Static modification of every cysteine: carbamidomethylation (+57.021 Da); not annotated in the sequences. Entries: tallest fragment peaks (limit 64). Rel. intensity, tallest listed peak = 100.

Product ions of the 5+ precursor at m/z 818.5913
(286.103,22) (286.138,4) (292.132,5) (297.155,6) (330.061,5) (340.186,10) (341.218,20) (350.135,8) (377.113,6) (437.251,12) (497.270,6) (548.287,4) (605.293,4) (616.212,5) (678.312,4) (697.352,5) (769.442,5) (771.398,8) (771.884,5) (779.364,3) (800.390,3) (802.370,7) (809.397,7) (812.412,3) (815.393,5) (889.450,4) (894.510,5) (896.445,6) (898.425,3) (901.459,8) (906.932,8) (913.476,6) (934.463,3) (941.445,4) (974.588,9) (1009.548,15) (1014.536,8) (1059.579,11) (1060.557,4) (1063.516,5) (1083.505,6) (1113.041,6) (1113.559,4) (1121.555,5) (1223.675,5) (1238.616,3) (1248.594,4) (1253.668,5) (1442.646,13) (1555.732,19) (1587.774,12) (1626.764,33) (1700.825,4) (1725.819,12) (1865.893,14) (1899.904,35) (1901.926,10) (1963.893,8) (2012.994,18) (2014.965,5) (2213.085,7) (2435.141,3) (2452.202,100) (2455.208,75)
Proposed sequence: DCTPIEYPKPDGQISFDLLSSVALSGTNHEHDQPAHL 0.90
Calculated mass: 4087.9222 Da | Cleavages seen: 12 of 36 | Precursor neutral mass: 4087.920 Da | Cleavage: one end was not made by the enzyme | Stretches of unproven order: D1-T3, P4-D17, G26-N28, H29-Q33, P34-L37
Matched peaks: 297.155: internal QPA; 340.186: internal PIE; 350.135: internal SFD; 377.113: b3; 437.251: y4; 548.287: y5-NH3; 678.312: y12(2+); 898.425: y17-NH3(2+); 906.932: y17(2+); 941.445: y18-H2O(2+); 1083.505: y9; 1442.646: y13; 1555.732: y14; 1626.764: y15; 1725.819: y16; 1899.904: y18; 1963.893: b17; 2012.994: y19

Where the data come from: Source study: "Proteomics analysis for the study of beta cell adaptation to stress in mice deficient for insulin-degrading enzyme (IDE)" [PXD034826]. The sample derives from Mus musculus. Islets (~100 per mouse) lysed in RIPA, ethanol-precipitated, reduced/alkylated (TCEP/CAA), trypsin digested; nanoLC on 50 cm C18 column, 180 min gradient, Q Exactive Plus, top-10 data-dependent HCD, triplicate injections. Recorded for this sample: strain: NOD; material: pancreatic islets. Peptides were produced with trypsin as the protease. Note that fragments of known charge are reported as if singly charged.